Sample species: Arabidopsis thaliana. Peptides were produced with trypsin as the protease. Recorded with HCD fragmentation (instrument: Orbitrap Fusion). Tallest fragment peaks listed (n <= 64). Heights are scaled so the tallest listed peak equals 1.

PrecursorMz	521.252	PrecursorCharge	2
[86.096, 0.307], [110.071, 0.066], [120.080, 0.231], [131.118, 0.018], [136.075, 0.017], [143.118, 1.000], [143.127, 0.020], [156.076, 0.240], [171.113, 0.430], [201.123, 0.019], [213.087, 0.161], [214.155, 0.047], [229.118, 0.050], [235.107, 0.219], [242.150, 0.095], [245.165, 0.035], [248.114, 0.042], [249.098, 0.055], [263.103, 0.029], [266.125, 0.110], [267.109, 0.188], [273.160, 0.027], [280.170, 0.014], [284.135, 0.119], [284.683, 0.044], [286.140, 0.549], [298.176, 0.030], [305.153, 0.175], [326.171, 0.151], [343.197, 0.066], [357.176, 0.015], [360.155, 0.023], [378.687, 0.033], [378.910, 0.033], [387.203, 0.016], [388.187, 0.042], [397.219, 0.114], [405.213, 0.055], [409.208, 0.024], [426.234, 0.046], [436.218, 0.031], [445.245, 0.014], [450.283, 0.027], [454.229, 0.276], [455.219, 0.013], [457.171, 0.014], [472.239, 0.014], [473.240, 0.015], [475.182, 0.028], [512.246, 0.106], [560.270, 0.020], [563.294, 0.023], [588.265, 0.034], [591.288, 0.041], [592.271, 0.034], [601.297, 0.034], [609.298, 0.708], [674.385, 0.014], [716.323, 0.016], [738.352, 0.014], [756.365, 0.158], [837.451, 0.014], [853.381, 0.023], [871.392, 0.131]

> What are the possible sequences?
1. GLDFPDIQH | 99%

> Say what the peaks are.
143.118 (a2), 609.298 (y5), 286.140 (b3), 171.113 (b2), 86.096 (imm(L/I)), 454.229 (internal PDIQ), 156.076 (y1), 120.080 (imm(F)), 235.107 (internal DF-28), 267.109 (y2-17), 305.153 (y5^2+), 213.087 (internal PD), 756.365 (y6), 326.171 (internal PDI), 871.392 (y7), 284.135 (y2), 397.219 (y3), 266.125 (y2-18), 512.246 (y4), 242.150 (internal IQ), 110.071 (imm(H)), 229.118 (internal LD), 214.155 (internal IQ-28), 248.114 (y4-17^2+), 591.288 (y5-18), 592.271 (y5-17), 378.687 (y6^2+), 263.103 (internal DF), 475.182 (internal DFPD), 853.381 (y7-18), 360.155 (internal DFP), 201.123 (internal LD-28), 473.240 (internal LDFP), 357.176 (internal DIQ), 738.352 (y6-18)

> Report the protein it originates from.
Putative DEAD-box ATP-dependent RNA helicase 43 (RH43, Q9SZB4), residues 411 to 419 (not unique: other genes encoding it, 6).